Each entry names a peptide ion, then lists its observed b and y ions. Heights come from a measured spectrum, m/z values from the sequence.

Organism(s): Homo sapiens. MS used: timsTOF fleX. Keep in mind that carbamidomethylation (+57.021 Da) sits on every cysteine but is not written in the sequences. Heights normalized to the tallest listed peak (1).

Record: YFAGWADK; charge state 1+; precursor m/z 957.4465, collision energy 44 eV
333.1768  1.000 = y3
519.2562  0.863 = y4
576.2776  0.384 = y5
647.3148  0.671 = y6
696.3140  0.315 = b6
811.3409  0.575 = b7

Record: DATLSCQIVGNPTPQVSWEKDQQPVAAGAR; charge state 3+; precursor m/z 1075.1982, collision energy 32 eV
771.8866  0.698 = y14(2+)
889.4084  0.594 = b8
933.9765  0.740 = y17(2+)
988.4768  0.719 = b9
1033.0267  0.531 = y19(2+)
1045.4983  0.198 = b10
1090.0482  1.000 = y20(2+)
1118.5590  0.635 = y21(2+)
1168.0931  0.115 = y22(2+)
1228.0815  0.510 = b22(2+)
1292.1108  0.792 = b23(2+)
1368.6798  0.583 = y25(2+)

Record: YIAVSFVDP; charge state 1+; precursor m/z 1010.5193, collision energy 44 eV
348.1918  0.345 = b3
447.2602  0.649 = b4
477.2344  0.173 = y4
534.2922  0.512 = b5
564.2664  0.506 = y5
663.3348  0.137 = y6
681.3607  0.506 = b6
734.3719  0.256 = y7
780.4291  0.488 = b7
895.4560  1.000 = b8

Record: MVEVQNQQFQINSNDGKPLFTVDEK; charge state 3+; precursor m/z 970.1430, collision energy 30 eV
360.1588  0.776 = b3
587.2858  0.649 = b5
591.2985  0.404 = y5
829.3873  0.745 = b7
851.4509  0.436 = y7
948.5037  0.479 = y8
1104.5502  1.000 = y19(2+)
1161.5717  0.904 = y20(2+)
1275.1351  0.660 = y22(2+)
1339.6565  0.787 = y23(2+)
1546.7318  0.383 = b13

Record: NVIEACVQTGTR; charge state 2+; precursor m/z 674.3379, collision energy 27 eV
214.1186  1.000 = b2
327.2027  0.629 = b3
333.1881  0.767 = y3
434.2358  0.310 = y4
456.2453  0.759 = b4
562.2944  0.672 = y5
661.3628  0.491 = y6
786.3815  0.681 = b7
821.3934  0.483 = y7
892.4305  0.811 = y8
1015.4877  0.371 = b9
1021.4731  0.819 = y9
1134.5571  0.552 = y10

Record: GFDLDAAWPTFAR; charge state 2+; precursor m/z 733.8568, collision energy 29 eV
320.1241  0.368 = b3
393.2245  0.147 = y3
433.2082  0.521 = b4
494.2722  0.247 = y4
548.2351  0.453 = b5
591.3250  0.721 = y5
619.2722  0.347 = b6
690.3093  0.526 = b7
777.4042  1.000 = y6
848.4413  0.237 = y7
876.3887  0.490 = b8
919.4785  0.316 = y8
1034.5054  0.216 = y9
1147.5895  0.258 = y10
1221.5575  0.284 = b11
1262.6165  0.205 = y11

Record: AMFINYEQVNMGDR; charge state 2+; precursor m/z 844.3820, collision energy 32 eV
350.1533  0.578 = b3
463.2374  0.491 = b4
478.2079  0.750 = y4
592.2508  1.000 = y5
691.3192  0.646 = y6
819.3777  0.698 = y7
948.4203  0.328 = y8
997.4448  0.629 = b8
1096.5132  0.466 = b9
1111.4836  0.595 = y9
1225.5266  0.095 = y10
1341.5966  0.216 = b11
1513.6450  0.491 = b13

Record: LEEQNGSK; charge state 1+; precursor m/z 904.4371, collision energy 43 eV
234.1448  0.543 = y2
291.1663  1.000 = y3
372.1765  0.262 = b3
662.3104  0.269 = y6
671.2995  0.060 = b6
758.3315  0.356 = b7

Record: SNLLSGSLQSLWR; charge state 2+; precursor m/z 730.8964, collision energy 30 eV
361.1983  0.536 = y2
428.2504  1.000 = b4
474.2823  0.427 = y3
515.2824  0.427 = b5
561.3143  0.727 = y4
689.3729  0.509 = y5
802.4570  0.209 = y6
889.4890  0.227 = y7
946.5105  0.345 = y8
1033.5425  0.509 = y9
1146.6266  0.482 = y10

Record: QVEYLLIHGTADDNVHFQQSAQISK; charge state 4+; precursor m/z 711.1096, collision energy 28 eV
633.3243  0.488 = b5
808.8868  0.542 = y14(2+)
889.4738  0.225 = y8
923.4399  1.000 = y17(2+)
991.9694  0.326 = y18(2+)

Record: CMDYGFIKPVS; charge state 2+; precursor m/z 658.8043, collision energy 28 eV
302.1711  1.000 = y3
407.1053  0.643 = b3
430.2660  0.303 = y4
543.3501  0.322 = y5
570.1687  0.643 = b4
627.1901  0.214 = b5
690.4185  0.473 = y6
747.4399  0.482 = y7
774.2585  0.393 = b6
887.3427  0.554 = b7
910.5033  0.420 = y8
1025.5303  0.794 = y9
1112.4904  0.312 = b9
1156.5707  0.402 = y10

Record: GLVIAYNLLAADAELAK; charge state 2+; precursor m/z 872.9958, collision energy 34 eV
218.1499  0.101 = y2
270.1812  0.358 = b3
331.2340  0.142 = y3
383.2653  0.519 = b4
454.3024  0.578 = b5
460.2766  0.165 = y4
531.3137  0.138 = y5
617.3657  0.372 = b6
646.3406  0.243 = y6
717.3777  1.000 = y7
731.4086  0.335 = b7
788.4149  0.615 = y8
844.4927  0.596 = b8
901.4989  0.252 = y9
957.5768  0.362 = b9
1014.5830  0.293 = y10
1028.6139  0.211 = b10
1099.6510  0.096 = b11
1128.6259  0.316 = y11
1291.6892  0.211 = y12
1362.7263  0.252 = y13